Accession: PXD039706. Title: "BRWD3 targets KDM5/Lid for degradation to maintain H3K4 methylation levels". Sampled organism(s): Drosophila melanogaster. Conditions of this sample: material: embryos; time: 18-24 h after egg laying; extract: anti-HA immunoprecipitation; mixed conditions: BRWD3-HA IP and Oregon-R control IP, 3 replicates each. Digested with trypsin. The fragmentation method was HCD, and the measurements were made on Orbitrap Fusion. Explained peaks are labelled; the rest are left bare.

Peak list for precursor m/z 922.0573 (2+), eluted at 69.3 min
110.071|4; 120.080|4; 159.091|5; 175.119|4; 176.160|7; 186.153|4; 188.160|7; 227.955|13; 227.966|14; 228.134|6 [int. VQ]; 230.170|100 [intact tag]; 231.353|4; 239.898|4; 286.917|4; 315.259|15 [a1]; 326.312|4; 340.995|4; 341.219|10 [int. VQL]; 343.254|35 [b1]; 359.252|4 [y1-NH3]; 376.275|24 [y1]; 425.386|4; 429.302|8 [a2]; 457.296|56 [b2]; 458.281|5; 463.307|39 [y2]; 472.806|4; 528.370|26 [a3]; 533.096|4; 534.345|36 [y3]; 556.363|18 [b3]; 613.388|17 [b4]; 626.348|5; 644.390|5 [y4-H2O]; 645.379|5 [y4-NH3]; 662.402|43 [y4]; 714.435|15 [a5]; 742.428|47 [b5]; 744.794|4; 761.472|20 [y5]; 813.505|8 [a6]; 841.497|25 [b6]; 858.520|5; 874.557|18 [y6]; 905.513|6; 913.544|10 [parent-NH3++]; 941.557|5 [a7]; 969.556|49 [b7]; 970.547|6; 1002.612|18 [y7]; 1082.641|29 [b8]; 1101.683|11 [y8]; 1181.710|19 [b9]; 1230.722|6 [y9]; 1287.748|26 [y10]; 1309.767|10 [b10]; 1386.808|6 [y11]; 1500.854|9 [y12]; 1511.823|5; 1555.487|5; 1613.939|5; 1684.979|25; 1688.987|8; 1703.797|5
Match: [TMT6plex]-LNVGEVQLVQASK[TMT6plex] (99%)
Modifications: a TMT 6/10/11-plex tag on the N-terminus and a TMT 6/10/11-plex tag on K13
Formula: C76[13C]8H145N19[15N]2O24
Theoretical neutral mass: 1842.0980 Da
Bond coverage: 12 of 12